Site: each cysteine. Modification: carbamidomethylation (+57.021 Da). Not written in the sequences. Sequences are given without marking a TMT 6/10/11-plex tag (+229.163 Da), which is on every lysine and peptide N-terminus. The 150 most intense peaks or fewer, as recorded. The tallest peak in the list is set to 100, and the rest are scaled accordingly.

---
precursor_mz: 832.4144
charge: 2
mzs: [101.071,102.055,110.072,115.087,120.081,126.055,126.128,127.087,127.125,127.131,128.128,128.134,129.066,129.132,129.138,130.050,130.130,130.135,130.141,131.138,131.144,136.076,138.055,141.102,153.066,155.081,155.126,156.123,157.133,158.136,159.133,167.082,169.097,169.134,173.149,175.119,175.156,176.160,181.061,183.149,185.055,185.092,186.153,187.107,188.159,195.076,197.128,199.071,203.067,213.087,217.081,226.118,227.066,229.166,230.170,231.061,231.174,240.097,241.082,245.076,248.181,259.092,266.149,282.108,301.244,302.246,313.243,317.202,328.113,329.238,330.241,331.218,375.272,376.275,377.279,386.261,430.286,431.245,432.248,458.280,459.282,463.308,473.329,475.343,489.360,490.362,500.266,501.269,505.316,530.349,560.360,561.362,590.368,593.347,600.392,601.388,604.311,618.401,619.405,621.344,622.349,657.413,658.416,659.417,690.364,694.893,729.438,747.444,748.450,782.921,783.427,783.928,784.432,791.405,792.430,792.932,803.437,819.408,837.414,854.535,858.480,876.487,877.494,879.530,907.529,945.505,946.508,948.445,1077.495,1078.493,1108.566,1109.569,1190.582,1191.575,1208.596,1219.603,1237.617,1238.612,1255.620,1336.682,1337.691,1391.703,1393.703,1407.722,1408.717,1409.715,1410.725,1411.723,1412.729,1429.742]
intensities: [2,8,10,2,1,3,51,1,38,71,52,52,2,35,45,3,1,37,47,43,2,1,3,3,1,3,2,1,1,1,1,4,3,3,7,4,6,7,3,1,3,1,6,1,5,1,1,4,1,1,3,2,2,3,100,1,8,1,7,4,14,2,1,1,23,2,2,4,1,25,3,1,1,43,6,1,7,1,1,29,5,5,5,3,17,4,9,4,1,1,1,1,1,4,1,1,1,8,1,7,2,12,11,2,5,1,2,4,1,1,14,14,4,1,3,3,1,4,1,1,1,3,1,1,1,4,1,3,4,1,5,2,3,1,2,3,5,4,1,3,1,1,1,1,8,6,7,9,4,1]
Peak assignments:
376.28  y1 +K
489.36  y2 +L
618.40  y3 +E
747.44  y4 +E
876.49  y5 +E
329.24  b1 +V
458.28  b2 +E
621.34  b3 +Y
600.39  y3-H2O
729.44  y4-H2O
858.48  y5-H2O
945.51  y6-H3PO4
1108.57  y7-H3PO4
1237.62  y8-H3PO4
690.36  b4-H3PO4
819.41  b5-H3PO4
948.45  b6-H3PO4
1077.50  b7-H3PO4
1190.58  b8-H3PO4
301.24  a1
430.29  a2
593.35  a3
783.43  parent-H3PO4^2
241.08  int(EE-H2O)
259.09  int(EE)
102.06  imm. E
136.08  imm. Y
230.17  whole tag
126.13  tag reporter
127.13  tag reporter
127.13  tag reporter
128.13  tag reporter
128.13  tag reporter
129.13  tag reporter
129.14  tag reporter
130.13  tag reporter
130.14  tag reporter
130.14  tag reporter
131.14  tag reporter
131.14  tag reporter
231.17  whole tag isotope
302.25  a1 isotope
330.24  b1 isotope
377.28  y1 isotope
459.28  b2 isotope
490.36  y2 isotope
619.41  y3 isotope
622.35  b3 isotope
748.45  y4 isotope
783.93  parent-H3PO4^2 isotope
784.43  parent-H3PO4^2 2nd isotope
877.49  y5 isotope
946.51  y6-H3PO4 isotope
1078.49  b7-H3PO4 isotope
1109.57  y7-H3PO4 isotope
1191.58  b8-H3PO4 isotope
1238.61  y8-H3PO4 isotope
ID: VEYS(ph)EEELK
Confidence: 0.99
Other candidates: none found
Mods: phosphorylation on S4; Formula: C65[13C]8H117N12[15N]2O27P; Precursor mass error: -1.0 ppm; Bonds covered: 8 of 8; Source protein: X-ray repair cross-complementing protein 6 (XRCC6, P12956); Residues: 557-565; Organism: Homo sapiens; Order not shown by the fragments: none

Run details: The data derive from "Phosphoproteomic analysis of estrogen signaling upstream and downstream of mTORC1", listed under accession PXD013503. Taxon: Homo sapiens. Experimental condition: strain: MCF-7; material: cells; mixed conditions: estrogen; estrogen plus rapamycin. Mass spectrometer: Q Exactive.